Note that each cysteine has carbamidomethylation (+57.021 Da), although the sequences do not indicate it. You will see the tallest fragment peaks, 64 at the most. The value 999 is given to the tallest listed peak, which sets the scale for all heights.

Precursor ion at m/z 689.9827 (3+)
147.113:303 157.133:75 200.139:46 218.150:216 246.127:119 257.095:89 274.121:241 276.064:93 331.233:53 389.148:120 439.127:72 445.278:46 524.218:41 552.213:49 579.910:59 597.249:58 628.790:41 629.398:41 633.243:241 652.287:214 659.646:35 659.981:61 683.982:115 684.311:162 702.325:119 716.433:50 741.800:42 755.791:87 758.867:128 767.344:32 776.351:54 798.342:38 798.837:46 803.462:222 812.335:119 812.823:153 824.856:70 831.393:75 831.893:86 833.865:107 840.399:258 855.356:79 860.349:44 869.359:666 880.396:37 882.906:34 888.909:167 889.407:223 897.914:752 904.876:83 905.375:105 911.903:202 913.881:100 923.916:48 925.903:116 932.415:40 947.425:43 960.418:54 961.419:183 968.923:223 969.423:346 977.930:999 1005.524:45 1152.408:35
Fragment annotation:
ion	m/z
y(1)	147.11
y(2)	218.15
y(3)	331.23
y(4)	445.28
y(6)	629.40
y(7)	716.43
y(8)	803.46
y(12) 2+	628.79
y(13) 2+	702.33
y(14) 2+	758.87
y(15) 2+	840.40
y(16) 2+	897.91
y(17) 2+	977.93
y(17) 3+	652.29
b(2)	274.12
b(3)	389.15
b(4)	552.21
y(2)-H2O	200.14
y(15)-H2O 2+	831.39
y(15)-NH3 2+	831.89
y(16)-H2O 2+	888.91
y(16)-NH3 2+	889.41
y(17)-H2O 2+	968.92
y(17)-NH3 2+	969.42
a(2)	246.13
a(4)	524.22
p-H2O 3+	683.98
p-NH3 3+	684.31
internal CD	276.06
internal CDY	439.13
Proposed peptide: ICDYLFNVSDSSALNLAK, carrying a calcium ion in place of two protons (+37.947 Da) at an undetermined site 0.90
Protein: Double-stranded RNA-specific adenosine deaminase (ADAR, P55265); Observed mass: 2066.926 Da

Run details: The sample analysed here came from Homo sapiens. Sample conditions: strain: HEK-293T; material: cells. The protease used was trypsin. MS2 spectra: HCD, acquired on Q Exactive.